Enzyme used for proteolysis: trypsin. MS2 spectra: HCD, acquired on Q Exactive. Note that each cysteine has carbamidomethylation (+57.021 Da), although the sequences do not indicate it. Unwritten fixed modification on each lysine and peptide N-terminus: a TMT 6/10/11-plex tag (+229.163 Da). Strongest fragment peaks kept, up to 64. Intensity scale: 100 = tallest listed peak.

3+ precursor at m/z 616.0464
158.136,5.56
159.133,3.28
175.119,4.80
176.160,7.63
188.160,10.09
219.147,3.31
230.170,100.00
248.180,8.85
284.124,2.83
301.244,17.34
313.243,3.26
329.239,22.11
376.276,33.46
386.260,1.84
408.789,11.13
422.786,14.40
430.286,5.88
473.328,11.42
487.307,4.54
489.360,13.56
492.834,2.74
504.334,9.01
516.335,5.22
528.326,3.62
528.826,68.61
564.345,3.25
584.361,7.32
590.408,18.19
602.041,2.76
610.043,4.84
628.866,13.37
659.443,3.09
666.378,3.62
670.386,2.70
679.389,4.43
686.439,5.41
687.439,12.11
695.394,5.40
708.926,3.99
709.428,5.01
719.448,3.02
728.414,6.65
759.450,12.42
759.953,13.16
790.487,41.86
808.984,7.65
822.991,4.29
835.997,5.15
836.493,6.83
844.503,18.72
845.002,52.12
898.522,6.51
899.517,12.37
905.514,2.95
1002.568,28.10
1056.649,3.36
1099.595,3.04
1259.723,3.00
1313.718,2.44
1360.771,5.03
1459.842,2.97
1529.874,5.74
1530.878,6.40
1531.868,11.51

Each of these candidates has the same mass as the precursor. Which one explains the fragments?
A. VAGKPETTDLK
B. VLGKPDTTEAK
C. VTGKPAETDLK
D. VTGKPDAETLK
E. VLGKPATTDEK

Chosen: D (VTGKPDAETLK).

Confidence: 99%
Peak labels:
- 230.170: whole tag
- 284.124: internal PDA
- 301.244: a_1
- 329.239: b_1
- 376.276: y_1
- 422.786: b_4 2+
- 430.286: b_2
- 487.307: b_3
- 489.360: y_2
- 516.335: internal TGK
- 528.826: b_6 2+
- 564.345: b_7 2+
- 590.408: y_3
- 610.043: p-H2O 3+
- 628.866: b_8 2+
- 670.386: b_9-H2O 2+
- 679.389: b_9 2+
- 708.926: y_9 2+
- 709.428: y_9 2+ isotope
- 719.448: y_4
- 759.450: y_10 2+
- 759.953: y_10 2+ isotope
- 790.487: y_5
- 905.514: y_6
- 1002.568: y_7
- 1056.649: b_6